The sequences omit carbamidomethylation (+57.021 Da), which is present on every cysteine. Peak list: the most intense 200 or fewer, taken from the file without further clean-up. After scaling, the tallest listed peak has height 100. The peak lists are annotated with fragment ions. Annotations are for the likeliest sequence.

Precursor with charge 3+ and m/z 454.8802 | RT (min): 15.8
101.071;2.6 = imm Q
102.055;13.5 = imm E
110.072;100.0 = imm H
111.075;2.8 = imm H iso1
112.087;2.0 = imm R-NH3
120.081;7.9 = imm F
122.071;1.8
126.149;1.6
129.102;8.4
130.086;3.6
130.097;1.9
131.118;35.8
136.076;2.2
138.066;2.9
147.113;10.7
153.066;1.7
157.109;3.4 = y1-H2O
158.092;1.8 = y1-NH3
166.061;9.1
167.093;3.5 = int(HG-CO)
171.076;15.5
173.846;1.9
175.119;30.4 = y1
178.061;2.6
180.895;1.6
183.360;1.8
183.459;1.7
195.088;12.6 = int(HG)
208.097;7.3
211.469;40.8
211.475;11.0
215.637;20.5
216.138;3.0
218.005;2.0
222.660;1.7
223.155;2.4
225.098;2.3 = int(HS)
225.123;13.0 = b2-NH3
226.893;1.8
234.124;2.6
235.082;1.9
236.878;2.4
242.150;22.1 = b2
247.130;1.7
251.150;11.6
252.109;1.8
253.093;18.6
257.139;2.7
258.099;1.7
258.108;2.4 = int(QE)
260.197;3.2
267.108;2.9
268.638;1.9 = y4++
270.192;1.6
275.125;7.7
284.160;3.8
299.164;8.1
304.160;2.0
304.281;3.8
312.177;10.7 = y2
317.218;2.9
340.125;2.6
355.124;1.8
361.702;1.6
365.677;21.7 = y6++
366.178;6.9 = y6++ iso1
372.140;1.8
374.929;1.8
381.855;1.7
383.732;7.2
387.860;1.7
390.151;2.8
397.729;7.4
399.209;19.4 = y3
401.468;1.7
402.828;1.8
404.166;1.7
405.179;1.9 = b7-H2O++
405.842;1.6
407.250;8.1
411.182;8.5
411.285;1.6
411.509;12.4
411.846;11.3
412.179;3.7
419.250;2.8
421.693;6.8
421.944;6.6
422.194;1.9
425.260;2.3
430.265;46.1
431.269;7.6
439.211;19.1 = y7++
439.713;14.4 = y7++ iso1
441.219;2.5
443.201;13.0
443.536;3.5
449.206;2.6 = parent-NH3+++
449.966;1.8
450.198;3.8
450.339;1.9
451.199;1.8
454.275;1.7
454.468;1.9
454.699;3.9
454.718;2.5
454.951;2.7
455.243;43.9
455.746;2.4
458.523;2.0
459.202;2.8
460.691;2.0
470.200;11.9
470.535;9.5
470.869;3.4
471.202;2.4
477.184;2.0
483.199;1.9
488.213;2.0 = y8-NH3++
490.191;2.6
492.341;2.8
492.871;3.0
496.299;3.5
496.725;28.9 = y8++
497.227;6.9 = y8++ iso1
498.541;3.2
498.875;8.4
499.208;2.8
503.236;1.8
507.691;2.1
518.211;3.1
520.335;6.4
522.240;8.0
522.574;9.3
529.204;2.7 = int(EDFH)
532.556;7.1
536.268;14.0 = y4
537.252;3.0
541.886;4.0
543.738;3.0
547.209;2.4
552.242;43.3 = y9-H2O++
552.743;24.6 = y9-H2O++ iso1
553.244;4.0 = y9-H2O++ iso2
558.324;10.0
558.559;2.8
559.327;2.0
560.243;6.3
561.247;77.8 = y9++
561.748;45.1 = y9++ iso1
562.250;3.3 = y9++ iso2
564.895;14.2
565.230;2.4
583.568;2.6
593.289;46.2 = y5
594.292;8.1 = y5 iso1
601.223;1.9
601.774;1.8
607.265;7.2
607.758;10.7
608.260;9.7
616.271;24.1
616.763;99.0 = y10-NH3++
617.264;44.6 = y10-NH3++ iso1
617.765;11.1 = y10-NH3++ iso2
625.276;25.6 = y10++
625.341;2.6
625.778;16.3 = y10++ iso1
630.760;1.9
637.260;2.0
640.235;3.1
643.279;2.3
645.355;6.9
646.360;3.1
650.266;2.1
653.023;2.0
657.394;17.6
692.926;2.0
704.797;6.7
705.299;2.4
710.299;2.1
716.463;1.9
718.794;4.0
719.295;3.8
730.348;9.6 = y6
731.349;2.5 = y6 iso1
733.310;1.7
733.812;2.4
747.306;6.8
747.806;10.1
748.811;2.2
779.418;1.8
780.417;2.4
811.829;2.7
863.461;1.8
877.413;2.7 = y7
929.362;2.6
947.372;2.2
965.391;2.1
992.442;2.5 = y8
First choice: LQEDFHGHSHR (high, 99%)
Modifications: none | Calculated monoisotopic mass: 1361.6225 Da | Explained intensity: 50% | Bond coverage: 10 of 10 | Species: Homo sapiens | Stretches of unproven order: none

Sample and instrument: In terms of species, the sample is from Homo sapiens. The sample: strain: U2OS; material: cells; extract: SUMO-modified peptides enriched; method: Q Exactive HF, fractionated; fraction: fraction 1. Fragmentation technique: HCD.